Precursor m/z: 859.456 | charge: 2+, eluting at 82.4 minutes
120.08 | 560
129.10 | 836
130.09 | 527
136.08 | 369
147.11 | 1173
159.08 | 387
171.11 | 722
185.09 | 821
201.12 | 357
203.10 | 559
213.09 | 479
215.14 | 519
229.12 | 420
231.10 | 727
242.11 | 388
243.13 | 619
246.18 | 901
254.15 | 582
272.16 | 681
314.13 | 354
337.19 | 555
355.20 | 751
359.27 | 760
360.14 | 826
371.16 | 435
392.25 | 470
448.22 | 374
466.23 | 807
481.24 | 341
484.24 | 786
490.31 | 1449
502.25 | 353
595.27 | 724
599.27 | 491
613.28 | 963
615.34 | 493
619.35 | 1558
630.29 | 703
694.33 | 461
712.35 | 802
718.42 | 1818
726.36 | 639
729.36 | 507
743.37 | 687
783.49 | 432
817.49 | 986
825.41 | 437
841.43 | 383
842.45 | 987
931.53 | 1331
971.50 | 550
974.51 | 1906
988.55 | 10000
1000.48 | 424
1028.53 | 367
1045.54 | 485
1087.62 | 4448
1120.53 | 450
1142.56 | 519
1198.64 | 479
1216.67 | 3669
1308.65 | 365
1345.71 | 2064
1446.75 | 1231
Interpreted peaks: 147.11 [y1] | 246.18 [y2] | 359.27 [y3] | 490.31 [y4] | 619.35 [y5] | 718.42 [y6] | 817.49 [y7] | 931.53 [y8] | 988.55 [y9] | 1087.62 [y10] | 1216.67 [y11] | 1345.71 [y12] | 1446.75 [y13] | 171.11 [b2] | 272.16 [b3] | 502.25 [b5] | 1000.48 [b10] | 129.10 [y1-H2O] | 130.09 [y1-NH3] | 1198.64 [y11-H2O] | 254.15 [b3-H2O] | 355.20 [b4-H2O] | 484.24 [b5-H2O] | 613.28 [b6-H2O] | 712.35 [b7-H2O] | 159.08 [int GT] | 185.09 [int TT-H2O] | 201.12 [int EV-CO] | 203.10 [int TT] | 213.09 [int TE-H2O] | 229.12 [int EV] | 231.10 [int TE] | 360.14 [int TEE]
Interpretation: LGTTEEVGNVVEMLVK
ID confidence: confident
Mods: none
Explained intensity: 72%
Backbone bonds with an ion: 14 of 15
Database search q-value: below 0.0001
From protein: Uncharacterized protein (SMACR_08180, A0A8S8ZIR6)
Position in protein: 245-260
Taxon: Sordaria macrospora
Neutral mass: 1716.897 Da

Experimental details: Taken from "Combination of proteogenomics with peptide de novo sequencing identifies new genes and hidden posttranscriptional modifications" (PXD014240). The sample analysed here came from Sordaria macrospora. The sample: strain: R19027 (wild type); genotype: wild type; genome: PRJNA391581; material: mycelium; time: 7 days; medium: BMM liquid medium; method: trypsin digestion, pH 8. Proteolysis: trypsin.